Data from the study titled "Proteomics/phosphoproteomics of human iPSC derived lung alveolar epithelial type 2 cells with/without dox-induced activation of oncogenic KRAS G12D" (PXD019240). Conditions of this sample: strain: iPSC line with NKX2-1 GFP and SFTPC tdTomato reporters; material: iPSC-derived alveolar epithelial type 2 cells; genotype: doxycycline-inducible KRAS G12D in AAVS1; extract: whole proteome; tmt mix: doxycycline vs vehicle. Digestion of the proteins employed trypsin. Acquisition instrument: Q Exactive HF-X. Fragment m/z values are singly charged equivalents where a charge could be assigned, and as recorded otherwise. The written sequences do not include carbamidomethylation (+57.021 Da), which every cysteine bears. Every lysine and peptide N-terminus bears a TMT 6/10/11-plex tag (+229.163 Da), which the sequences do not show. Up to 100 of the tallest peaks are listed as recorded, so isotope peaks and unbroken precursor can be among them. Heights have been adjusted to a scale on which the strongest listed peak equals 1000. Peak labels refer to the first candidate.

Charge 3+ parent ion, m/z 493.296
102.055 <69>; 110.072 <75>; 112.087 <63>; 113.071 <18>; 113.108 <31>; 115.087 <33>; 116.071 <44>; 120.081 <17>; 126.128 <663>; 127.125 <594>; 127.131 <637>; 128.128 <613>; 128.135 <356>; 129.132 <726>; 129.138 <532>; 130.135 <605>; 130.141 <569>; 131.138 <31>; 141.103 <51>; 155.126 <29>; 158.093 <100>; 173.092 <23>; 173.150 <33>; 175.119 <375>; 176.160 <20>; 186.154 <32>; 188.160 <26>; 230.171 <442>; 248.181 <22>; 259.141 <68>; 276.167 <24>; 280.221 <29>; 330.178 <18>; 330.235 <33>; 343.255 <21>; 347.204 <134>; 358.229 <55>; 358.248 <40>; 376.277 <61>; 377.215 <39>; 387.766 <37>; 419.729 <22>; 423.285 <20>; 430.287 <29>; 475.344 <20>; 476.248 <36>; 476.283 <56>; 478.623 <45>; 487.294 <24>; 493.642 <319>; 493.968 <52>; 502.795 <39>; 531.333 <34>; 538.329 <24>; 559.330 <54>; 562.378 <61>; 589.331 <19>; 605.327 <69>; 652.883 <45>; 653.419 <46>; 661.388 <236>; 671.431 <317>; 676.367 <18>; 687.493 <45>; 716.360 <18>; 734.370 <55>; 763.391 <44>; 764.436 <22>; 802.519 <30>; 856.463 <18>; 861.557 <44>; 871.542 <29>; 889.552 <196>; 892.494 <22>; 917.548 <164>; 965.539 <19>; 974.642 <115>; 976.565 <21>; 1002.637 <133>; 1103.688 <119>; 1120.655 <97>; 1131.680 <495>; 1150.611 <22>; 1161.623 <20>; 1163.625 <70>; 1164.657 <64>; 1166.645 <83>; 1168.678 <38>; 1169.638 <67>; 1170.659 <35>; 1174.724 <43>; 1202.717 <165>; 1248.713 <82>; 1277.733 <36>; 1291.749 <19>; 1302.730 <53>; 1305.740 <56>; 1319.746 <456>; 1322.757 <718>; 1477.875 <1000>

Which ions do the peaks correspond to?
- y1 +R, 175.119
- y2 +T, 276.167
- y3 +A, 347.204
- y4 +E, 476.248
- y5 +L, 589.331
- y6 +S, 676.367
- y7 +S, 763.391
- y8 +K, 1120.655
- b1 +Q, 358.229
- b2(2+) +K, 358.248
- b3 +S, 802.519
- b4 +S, 889.552
- b5 +L, 1002.637
- b6 +E, 1131.680
- b7 +A, 1202.717
- y1-NH3, 158.093
- y2-NH3, 259.141
- y3-NH3, 330.178
- b4-H2O, 871.542
- a1, 330.235
- a2, 687.493
- a4, 861.557
- a5, 974.642
- a6, 1103.688
- a7, 1174.724
- precursor-H2O(3+), 487.294
- precursor, 1477.875
- imm E, 102.055
- imm R-NH3, 112.087
- cleaved tag, 230.171
- tag reporter, 126.128
- tag reporter, 127.125
- tag reporter, 127.131
- tag reporter, 128.128
- tag reporter, 128.135
- tag reporter, 129.132
- tag reporter, 129.138
- tag reporter, 130.135
- tag reporter, 130.141
- tag reporter, 131.138

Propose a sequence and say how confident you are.
QKSSLEATR, near certain

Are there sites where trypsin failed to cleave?
Yes, 1: after K2.